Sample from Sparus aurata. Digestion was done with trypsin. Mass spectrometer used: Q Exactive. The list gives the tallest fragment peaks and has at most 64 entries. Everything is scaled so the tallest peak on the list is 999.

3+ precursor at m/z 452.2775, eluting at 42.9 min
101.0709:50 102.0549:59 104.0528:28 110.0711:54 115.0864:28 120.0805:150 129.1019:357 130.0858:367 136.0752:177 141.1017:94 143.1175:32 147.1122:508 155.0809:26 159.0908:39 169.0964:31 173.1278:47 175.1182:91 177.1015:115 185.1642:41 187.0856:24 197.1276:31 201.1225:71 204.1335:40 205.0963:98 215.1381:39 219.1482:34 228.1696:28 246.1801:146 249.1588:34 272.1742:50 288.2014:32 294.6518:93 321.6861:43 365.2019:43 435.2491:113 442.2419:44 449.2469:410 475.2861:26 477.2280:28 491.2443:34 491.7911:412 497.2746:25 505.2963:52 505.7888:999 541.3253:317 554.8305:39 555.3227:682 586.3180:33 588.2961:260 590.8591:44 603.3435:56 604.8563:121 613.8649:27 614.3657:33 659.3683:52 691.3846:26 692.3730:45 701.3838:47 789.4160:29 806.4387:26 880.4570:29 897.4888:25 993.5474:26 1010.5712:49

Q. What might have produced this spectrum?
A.
  RSRLESPALVVK: 95%

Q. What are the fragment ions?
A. Imm-E at 102.0549; y1-H2O at 129.1019; y1-NH3 at 130.0858; int(PA-CO) at 141.1017; y1 at 147.1122; int(PA) at 169.0964; y3²⁺ at 173.1278; y2-H2O at 228.1696; y2 at 246.1801; b5²⁺ at 321.6861; b6²⁺ at 365.2019; b8²⁺ at 449.2469; b9-NH3²⁺ at 497.2746; b9²⁺ at 505.7888; b10²⁺ at 555.3227; y11-H2O²⁺ at 590.8591; b11²⁺ at 604.8563; b8-NH3 at 880.4570; b8 at 897.4888; b9-NH3 at 993.5474; b9 at 1010.5712

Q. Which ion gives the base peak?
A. m/z 505.7888 is b9²⁺: the first 9 residues (RSRLESPAL), charge 2+.

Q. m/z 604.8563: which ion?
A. Ion: b11²⁺. m/z: 604.8563. Corresponds to the first 11 residues (RSRLESPALVV), charge 2+.

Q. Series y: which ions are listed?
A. y1, y2 and y3.